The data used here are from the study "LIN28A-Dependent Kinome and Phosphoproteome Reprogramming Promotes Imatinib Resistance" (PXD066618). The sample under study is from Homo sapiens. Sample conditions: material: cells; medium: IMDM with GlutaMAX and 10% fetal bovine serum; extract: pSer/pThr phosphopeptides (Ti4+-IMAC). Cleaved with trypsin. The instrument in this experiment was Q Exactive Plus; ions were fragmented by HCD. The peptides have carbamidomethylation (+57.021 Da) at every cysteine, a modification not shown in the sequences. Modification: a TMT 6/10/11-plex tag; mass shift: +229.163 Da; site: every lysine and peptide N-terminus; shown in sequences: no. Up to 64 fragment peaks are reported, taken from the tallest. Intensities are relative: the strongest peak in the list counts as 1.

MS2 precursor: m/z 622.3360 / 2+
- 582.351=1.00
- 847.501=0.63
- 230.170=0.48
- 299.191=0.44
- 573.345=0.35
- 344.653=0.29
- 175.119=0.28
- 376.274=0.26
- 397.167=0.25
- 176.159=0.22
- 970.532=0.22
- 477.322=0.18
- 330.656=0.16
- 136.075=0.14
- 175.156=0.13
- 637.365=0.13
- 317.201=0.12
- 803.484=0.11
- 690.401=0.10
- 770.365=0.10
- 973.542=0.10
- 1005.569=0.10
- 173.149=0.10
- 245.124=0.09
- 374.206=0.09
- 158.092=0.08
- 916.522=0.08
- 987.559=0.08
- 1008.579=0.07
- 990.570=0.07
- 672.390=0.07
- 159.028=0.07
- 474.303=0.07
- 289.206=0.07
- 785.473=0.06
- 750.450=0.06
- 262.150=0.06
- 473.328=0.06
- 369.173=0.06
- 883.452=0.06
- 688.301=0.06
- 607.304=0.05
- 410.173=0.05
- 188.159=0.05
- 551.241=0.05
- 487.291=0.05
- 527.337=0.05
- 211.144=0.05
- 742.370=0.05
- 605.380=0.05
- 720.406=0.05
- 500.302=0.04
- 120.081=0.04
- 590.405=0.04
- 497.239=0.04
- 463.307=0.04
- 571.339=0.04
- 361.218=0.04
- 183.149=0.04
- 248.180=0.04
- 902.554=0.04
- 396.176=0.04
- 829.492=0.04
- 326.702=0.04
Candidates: {"S[Phospho]PLYLVSR": 0.99}
Monoisotopic mass: 1242.6576 Da
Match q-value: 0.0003
Protein's organism: Homo sapiens
Stretches of unproven order: none
Annotation:
136.075  imm Y
158.092  y1-NH3
175.119  y1
230.170  cleaved tag
245.124  y2-NH3
262.150  y2
361.218  y3
369.173  a1
374.206  internal PLY
397.167  b1
474.303  y4
487.291  internal PLYL
573.345  precursor-H3PO4++
607.304  b3
637.365  y5
672.390  b4-H3PO4
742.370  a4
750.450  y6
770.365  b4
785.473  b5-H3PO4
829.492  y7-H2O
847.501  y7
883.452  b5